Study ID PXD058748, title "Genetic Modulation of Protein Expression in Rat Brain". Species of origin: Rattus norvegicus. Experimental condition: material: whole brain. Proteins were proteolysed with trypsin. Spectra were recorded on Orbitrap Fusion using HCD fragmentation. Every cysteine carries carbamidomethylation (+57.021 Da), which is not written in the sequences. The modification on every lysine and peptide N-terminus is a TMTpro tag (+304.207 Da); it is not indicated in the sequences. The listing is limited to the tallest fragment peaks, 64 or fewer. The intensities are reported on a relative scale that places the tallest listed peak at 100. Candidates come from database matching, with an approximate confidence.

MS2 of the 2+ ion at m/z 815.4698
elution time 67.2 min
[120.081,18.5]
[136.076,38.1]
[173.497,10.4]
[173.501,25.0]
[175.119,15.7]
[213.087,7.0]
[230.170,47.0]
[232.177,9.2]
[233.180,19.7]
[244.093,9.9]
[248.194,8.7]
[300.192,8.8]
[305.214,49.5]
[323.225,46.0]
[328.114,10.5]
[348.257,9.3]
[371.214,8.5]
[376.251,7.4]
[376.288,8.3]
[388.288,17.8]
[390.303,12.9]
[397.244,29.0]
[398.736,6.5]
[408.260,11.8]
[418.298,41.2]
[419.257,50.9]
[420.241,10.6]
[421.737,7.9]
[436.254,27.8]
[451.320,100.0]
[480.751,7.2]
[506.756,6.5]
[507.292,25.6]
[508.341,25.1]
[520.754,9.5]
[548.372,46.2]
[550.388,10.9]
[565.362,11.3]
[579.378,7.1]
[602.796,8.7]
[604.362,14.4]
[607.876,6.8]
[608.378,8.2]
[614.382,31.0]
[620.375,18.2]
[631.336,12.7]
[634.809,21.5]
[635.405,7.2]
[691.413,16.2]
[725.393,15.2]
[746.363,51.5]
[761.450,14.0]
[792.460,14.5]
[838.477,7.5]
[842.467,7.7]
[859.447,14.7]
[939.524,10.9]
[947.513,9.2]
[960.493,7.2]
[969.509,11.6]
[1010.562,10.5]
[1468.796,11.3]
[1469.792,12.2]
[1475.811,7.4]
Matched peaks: 451.320 -> y1 +K | 508.341 -> y2 +G | 565.362 -> y3 +G | 725.393 -> y4 +C | 838.477 -> y5 +L | 939.524 -> y6 +T | 1010.562 -> y7 +A | 436.254 -> b1 +M | 507.292 -> b2 +A | 620.375 -> b3 +L | 691.413 -> b4 +A | 792.460 -> b5 +T | 408.260 -> a1 | 305.214 -> cleaved tag
Possible identities:
* MALATLCGGK (0.99)
Calculated mass: 1628.9239 Da; Precursor error: +0.7 ppm; Intensity explained: 29%; Backbone bonds with an ion: 9 of 9; Neutral mass: 1628.925 Da